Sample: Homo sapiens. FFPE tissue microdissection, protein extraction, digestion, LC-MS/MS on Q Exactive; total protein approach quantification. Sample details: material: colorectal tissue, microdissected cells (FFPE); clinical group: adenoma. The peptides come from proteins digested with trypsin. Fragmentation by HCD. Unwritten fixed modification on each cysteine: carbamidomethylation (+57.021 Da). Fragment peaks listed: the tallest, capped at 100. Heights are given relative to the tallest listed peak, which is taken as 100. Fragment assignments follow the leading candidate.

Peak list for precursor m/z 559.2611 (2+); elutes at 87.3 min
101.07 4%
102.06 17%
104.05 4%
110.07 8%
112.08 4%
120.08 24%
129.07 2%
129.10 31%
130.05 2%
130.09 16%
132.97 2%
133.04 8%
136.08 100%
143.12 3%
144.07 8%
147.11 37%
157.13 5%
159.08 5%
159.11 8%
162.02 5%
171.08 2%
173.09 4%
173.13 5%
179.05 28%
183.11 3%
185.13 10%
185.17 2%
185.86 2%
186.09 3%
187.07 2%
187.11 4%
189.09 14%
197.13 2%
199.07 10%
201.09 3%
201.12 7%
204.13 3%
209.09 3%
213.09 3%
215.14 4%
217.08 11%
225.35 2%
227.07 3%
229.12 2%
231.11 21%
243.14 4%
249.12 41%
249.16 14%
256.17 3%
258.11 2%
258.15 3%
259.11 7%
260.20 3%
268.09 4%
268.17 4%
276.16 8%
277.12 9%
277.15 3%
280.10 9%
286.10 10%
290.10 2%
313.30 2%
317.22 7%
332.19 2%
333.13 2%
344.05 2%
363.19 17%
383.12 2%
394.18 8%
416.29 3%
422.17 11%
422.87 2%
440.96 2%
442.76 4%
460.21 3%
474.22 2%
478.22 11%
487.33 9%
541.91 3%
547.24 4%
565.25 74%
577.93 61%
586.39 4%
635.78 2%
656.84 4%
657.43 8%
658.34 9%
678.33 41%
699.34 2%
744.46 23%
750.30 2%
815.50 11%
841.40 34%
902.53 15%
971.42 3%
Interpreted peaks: 102.06 a1; 120.08 imm. F; 129.10 y1-H2O; 130.09 y1-NH3; 136.08 imm. Y; 147.11 y1; 173.13 int(LS-CO); 183.11 int(LS-H2O); 189.09 int(SE-CO); 199.07 int(SE-H2O); 201.12 int(LS); 217.08 int(SE); 249.12 a2; 249.16 int(YL-CO); 258.15 y2-H2O; 259.11 b2-H2O; 276.16 y2; 277.12 b2; 277.15 int(YL); 290.10 int(SN[+0.9840]S); 363.19 y3; 422.17 b3-H2O; 460.21 y4-H2O; 478.22 y4; 547.24 y5-H2O; 565.25 y5; 678.33 y6; 841.40 y7
Possible identities:
1) EFYLSN[+0.9840]SEK, 99%
Chemical formula: C50H72N10O19
Calculated mass: 1116.4975 Da
Cleavages seen: 7 of 8
Protein's organism: Homo sapiens
Order not shown by the fragments: E1-F2